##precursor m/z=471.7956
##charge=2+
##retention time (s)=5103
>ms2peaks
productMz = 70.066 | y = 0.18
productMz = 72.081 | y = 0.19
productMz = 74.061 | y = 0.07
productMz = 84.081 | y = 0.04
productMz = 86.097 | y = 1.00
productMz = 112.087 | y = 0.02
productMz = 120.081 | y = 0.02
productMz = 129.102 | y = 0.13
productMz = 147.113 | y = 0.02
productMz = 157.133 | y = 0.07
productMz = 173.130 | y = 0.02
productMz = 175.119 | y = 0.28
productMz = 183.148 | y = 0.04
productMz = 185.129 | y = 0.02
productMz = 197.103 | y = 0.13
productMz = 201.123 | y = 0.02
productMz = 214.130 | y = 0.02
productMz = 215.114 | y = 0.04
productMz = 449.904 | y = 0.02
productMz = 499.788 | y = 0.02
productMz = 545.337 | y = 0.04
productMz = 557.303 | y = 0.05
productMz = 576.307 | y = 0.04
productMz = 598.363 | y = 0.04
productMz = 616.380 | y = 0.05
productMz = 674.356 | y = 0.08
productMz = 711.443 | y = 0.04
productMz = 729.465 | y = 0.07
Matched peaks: 86.10 (imm(L/I)); 112.09 (imm(R-NH3)); 157.13 (internal-IA-CO); 173.13 (internal-SL-CO); 175.12 (y(1)); 185.13 (internal-IA); 197.10 (b(2)-NH3); 201.12 (internal-SL); 214.13 (b(2)); 215.11 (y(2)-NH3); 545.34 (y(5)); 598.36 (b(6)); 616.38 (y(6)); 711.44 (b(7)); 729.47 (y(7))
Shortlist:
* GRIASLIGR 0.50
* GRIASIIGR 0.50
The I/L forms fit the peaks equally well.
Precursor neutral mass: 941.577 Da

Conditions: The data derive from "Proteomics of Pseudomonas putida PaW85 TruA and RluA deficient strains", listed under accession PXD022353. In terms of species, the sample is from Pseudomonas putida KT2440. Sample conditions: strain: PaW85 (KT2440 isogenic); material: whole cells; genotype: truA deletion; medium: M9 glucose + casamino acids; time: mid-log phase. The protein sample was treated with trypsin for digestion. The instrument in this experiment was LTQ Orbitrap XL.